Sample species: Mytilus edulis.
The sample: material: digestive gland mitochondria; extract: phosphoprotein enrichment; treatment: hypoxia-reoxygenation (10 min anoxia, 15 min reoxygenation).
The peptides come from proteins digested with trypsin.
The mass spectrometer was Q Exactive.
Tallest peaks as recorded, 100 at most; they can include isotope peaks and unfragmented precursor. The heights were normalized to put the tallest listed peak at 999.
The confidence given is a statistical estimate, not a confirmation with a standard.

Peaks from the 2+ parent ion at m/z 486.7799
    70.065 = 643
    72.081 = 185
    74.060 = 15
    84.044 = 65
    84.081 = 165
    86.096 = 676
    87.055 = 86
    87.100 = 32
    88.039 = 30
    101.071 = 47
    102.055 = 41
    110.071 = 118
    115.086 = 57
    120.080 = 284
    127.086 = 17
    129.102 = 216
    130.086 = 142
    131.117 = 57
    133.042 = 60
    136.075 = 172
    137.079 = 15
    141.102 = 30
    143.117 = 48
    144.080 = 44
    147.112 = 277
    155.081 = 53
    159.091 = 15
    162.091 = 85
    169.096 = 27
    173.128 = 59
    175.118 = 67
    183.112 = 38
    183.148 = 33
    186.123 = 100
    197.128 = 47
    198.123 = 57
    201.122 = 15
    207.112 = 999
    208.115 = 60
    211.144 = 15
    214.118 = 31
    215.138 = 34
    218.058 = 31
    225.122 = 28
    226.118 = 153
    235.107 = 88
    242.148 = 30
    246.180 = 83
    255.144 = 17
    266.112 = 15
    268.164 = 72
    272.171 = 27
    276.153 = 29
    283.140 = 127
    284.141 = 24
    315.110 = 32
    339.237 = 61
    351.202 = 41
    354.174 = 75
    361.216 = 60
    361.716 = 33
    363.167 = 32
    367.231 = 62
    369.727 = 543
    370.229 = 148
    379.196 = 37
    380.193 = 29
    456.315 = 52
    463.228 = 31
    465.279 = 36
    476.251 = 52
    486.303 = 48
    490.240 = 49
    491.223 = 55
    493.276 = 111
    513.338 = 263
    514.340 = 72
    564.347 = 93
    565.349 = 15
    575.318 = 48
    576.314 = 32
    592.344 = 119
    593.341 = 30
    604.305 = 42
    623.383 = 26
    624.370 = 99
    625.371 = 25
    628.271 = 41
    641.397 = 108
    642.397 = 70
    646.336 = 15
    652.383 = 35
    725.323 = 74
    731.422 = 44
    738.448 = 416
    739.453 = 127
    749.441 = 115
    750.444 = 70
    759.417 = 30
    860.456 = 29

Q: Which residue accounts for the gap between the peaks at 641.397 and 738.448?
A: The two peaks differ by 97.051; this matches proline (P), residue mass 97.053.

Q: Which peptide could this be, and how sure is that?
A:
* SFPQGPLVK	firm

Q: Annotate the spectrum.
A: 70.065 is immonium P | 72.081 is immonium V | 84.044 is immonium Q-NH3 | 84.081 is immonium K-NH3 | 86.096 is immonium L/I | 87.100 is immonium L/I+i | 101.071 is immonium Q | 120.080 is immonium F | 127.086 is internal GP-CO | 129.102 is y(1)-H2O | 130.086 is y(1)-NH3 | 147.112 is y(1) | 155.081 is internal GP | 183.148 is internal PL-CO | 198.123 is internal PQ-CO | 207.112 is a(2) | 208.115 is a(2)+i | 211.144 is internal PL | 226.118 is internal PQ | 235.107 is b(2) | 246.180 is y(2) | 268.164 is internal GPL | 283.140 is internal PQG | 284.141 is internal PQG+i | 361.216 is y(7)-NH3^2 | 361.716 is y(7)-NH3^2+i | 367.231 is internal GPLV | 369.727 is y(7)^2 | 370.229 is y(7)^2+i | 380.193 is internal PQGP | 456.315 is y(4) | 493.276 is internal PQGPL | 513.338 is y(5) | 514.340 is y(5)+i | 592.344 is internal PQGPLV | 624.370 is y(6)-NH3 | 625.371 is y(6)-NH3+i | 641.397 is y(6) | 642.397 is y(6)+i | 738.448 is y(7) | 739.453 is y(7)+i

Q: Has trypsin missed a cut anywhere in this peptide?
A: No site was missed.

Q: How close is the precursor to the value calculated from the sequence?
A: Compared with the calculated m/z (486.7793), the error amounts to +1.3 ppm.